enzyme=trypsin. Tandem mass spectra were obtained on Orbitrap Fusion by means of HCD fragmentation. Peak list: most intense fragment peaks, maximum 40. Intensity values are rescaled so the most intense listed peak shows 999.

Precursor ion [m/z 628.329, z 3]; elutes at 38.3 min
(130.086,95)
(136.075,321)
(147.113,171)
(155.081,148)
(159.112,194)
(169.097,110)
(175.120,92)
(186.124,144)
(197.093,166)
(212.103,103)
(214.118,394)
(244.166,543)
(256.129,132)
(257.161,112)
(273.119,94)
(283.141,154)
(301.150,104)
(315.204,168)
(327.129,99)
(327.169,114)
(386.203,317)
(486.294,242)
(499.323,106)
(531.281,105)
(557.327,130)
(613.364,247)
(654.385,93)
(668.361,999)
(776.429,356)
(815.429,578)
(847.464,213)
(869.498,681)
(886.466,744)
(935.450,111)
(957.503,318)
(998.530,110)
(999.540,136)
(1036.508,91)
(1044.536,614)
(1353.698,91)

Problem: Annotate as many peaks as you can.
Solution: 147.113 [y1 +K], 244.166 [y2 +P], 315.204 [y3 +A], 499.323 [y5 +AL], 613.364 [y6 +N], 776.429 [y7 +Y], 847.464 [y8 +A], 155.081 [b2 +GP], 256.129 [b3 +T], 1036.508 [b10], 130.086 [y1-NH3], 136.075 [imm Y]

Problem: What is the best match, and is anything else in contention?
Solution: GPTFKPYSGTAYNALAPK (0.99)

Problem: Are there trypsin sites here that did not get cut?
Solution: Zero.

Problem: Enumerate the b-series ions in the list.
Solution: b2, b3 and b10.

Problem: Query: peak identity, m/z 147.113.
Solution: m/z 147.113 is identified as y1, representing the last residue (K), charge 1+.

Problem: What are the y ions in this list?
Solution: y1, y2, y3, y5, y6, y7 and y8.